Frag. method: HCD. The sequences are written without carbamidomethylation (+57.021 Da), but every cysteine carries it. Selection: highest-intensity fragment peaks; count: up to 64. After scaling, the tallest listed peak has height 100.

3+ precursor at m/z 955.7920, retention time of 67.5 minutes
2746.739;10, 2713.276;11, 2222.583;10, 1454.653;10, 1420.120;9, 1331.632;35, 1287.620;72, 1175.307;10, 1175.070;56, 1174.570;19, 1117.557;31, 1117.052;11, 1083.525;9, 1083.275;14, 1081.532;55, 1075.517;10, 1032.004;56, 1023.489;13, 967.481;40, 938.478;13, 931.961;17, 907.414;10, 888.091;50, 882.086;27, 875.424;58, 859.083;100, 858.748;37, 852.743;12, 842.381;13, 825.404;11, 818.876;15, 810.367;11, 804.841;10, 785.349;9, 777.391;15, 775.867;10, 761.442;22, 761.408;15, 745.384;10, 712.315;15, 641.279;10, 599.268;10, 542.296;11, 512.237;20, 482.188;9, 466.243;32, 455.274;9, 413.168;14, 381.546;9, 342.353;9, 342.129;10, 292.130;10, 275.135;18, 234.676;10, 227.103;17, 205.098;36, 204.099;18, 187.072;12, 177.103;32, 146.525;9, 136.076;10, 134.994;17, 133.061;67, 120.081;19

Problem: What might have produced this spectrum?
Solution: GFSPEDAVEALISNSHQLQGGFDGYAR
Confidence: confident

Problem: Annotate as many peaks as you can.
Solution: 120.081 is immonium F, 136.076 is immonium Y, 177.103 is a2, 187.072 is internal DA, 205.098 is b2, 227.103 is internal PE, 292.130 is b3, 342.129 is internal PED, 413.168 is internal PEDA, 466.243 is y4, 512.237 is internal PEDAV, 641.279 is internal PEDAVE, 810.367 is y15-NH3^2, 818.876 is y15^2, 842.381 is y8, 858.748 is y24^3, 859.083 is y24^3 M+1, 875.424 is y16^2, 931.961 is y17^2, 967.481 is y18^2, 1023.489 is y19-NH3^2, 1032.004 is y19^2, 1081.532 is y20^2, 1083.525 is y10, 1117.052 is y21^2, 1174.570 is y22^2, 1287.620 is y24^2